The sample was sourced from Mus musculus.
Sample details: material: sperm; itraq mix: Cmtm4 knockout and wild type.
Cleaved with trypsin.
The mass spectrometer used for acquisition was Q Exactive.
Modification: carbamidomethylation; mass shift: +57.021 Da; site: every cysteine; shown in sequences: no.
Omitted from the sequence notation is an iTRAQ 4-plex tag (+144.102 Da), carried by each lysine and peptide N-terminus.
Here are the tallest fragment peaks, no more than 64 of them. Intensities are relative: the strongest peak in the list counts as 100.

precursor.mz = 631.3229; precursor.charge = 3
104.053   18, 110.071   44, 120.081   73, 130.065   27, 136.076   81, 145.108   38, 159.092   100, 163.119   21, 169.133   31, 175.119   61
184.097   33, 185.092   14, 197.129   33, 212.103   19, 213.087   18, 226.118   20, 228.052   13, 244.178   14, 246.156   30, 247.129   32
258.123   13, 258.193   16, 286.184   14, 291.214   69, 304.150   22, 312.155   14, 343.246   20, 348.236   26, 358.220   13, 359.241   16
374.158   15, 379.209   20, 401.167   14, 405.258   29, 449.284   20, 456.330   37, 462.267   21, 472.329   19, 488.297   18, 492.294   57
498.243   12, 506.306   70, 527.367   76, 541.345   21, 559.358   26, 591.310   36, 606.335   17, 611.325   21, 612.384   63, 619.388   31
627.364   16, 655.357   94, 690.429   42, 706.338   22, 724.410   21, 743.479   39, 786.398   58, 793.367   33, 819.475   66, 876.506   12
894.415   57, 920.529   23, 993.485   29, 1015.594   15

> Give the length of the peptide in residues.
15 amino acid residues.

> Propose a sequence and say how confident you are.
1. YAIYMIVTSDESSIR: very high

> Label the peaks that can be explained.
175.119 y1
462.267 y4
591.310 y5
706.338 y6
793.367 y7
894.415 y8
993.485 y9
379.209 b2
492.294 b3
655.357 b4
786.398 b5
627.364 a4
104.053 M immonium
136.076 Y immonium
145.108 cleaved tag